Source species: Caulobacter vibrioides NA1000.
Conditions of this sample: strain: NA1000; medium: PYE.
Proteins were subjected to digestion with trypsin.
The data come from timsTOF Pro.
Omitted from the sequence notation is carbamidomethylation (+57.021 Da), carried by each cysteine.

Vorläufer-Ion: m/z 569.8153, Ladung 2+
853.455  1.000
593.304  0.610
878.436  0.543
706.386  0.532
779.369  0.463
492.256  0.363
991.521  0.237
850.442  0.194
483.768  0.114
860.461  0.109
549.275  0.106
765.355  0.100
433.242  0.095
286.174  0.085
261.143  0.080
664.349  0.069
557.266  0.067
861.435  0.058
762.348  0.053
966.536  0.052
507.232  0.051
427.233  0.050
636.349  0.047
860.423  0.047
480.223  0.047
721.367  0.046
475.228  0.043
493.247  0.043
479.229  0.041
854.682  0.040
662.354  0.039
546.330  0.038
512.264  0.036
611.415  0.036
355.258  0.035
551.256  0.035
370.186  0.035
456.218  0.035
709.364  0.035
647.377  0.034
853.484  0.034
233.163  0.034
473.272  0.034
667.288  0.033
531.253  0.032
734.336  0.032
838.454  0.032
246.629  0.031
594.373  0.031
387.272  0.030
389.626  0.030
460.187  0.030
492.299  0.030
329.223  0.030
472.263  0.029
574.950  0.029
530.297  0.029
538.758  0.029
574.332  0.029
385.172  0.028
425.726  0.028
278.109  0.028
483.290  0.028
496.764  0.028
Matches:
  TAIFITPGYR (0.99)
Formula: C54H83N13O14; Mass error: -1.9 ppm; Backbone bonds with an ion: 5 of 9; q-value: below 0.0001; Observed mass: 1137.616 Da; Peptide ends: one end was not made by the enzyme
Ion assignments:
y_4: 492.256
y_5: 593.304
y_6: 706.386
y_7: 853.455
y_7 2+: 427.233
y_8: 966.536
y_8 2+: 483.768
b_3: 286.174
b_4: 433.242
b_5: 546.330
b_6: 647.377
y_4-NH3: 475.228